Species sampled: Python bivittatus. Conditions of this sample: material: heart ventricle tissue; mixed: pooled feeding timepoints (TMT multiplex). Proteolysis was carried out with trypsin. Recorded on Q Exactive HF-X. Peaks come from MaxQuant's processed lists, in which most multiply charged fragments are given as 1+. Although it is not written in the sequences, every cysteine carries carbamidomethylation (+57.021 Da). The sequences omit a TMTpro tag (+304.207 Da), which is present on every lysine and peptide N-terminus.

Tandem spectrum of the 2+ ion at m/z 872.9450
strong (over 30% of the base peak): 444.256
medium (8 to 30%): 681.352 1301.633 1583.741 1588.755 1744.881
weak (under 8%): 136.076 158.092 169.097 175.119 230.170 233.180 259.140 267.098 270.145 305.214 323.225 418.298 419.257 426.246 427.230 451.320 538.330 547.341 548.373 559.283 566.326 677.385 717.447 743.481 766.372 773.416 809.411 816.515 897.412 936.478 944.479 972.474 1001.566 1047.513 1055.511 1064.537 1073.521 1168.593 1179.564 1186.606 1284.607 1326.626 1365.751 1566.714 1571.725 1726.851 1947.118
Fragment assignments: imm Y at 136.076, y1-NH3 at 158.092, int PA at 169.097, y1 at 175.119, y2-NH3 at 259.140, int PAT at 270.145, tag ion at 305.214, b1 at 419.257, y4-H2O at 426.246, y4-NH3 at 427.230, y4 at 444.256, a2 at 538.330, y5 at 559.283, b2 at 566.326, b3 at 681.352, y7 at 773.416, b4 at 809.411, y8 at 936.478, a5 at 944.479, b5 at 972.474, y9-NH3 at 1047.513, b6-H2O at 1055.511, y9 at 1064.537, b6 at 1073.521, b7-H2O at 1168.593, y10 at 1179.564, b7 at 1186.606, b8-NH3 at 1284.607, b8 at 1301.633, y11 at 1326.626, precursor at 1744.881
Best hit: NFDQYTIDPATR
Assignment confidence: confident, 99%
Other possibilities: none
Elemental formula: C71[13C]7H118N18[15N]2O25 | Intensity explained: 78% | Cleavages seen: 9 of 11 | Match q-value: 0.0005 | Protein match: F-actin-monooxygenase MICAL2 isoform X1 (MICAL2, A0A9F5J4M9)